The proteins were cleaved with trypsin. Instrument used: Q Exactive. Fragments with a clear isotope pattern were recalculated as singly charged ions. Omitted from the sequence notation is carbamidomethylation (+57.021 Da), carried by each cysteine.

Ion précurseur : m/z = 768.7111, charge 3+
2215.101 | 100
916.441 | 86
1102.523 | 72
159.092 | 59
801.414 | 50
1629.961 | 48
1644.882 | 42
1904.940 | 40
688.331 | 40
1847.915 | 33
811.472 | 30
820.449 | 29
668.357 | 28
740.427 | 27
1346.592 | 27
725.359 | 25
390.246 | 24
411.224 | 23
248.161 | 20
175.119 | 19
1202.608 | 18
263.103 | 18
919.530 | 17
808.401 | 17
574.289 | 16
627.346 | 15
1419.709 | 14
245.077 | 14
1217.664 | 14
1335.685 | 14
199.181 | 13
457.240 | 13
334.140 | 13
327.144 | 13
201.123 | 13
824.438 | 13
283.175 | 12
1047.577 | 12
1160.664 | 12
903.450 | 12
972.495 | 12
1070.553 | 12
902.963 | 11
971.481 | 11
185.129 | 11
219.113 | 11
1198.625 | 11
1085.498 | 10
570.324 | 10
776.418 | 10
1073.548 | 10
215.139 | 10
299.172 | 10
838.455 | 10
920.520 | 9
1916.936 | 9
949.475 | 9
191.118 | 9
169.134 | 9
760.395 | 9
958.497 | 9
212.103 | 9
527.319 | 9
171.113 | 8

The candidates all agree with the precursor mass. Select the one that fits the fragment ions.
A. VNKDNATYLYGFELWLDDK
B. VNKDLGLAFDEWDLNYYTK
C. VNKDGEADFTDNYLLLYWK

B = VNKDLGLAFDEWDLNYYTK. Matched b and y fragment ions: 2 for A, 14 for B and 2 for C.

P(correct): 99%
Fragment annotation:
imm W	159.092
internal LG	171.113
internal LA	185.129
internal AF-CO	191.118
internal AF	219.113
internal DE	245.077
y2+	248.161
internal FD	263.103
internal AFD	334.140
y3+	411.224
b4+	457.240
b5+	570.324
y4+	574.289
b6+	627.346
y5+	688.331
b7+	740.427
y6+	801.414
b8+	811.472
y7+	916.441
y8-NH3+	1085.498
y8+	1102.523
b11+	1202.608
y10+	1346.592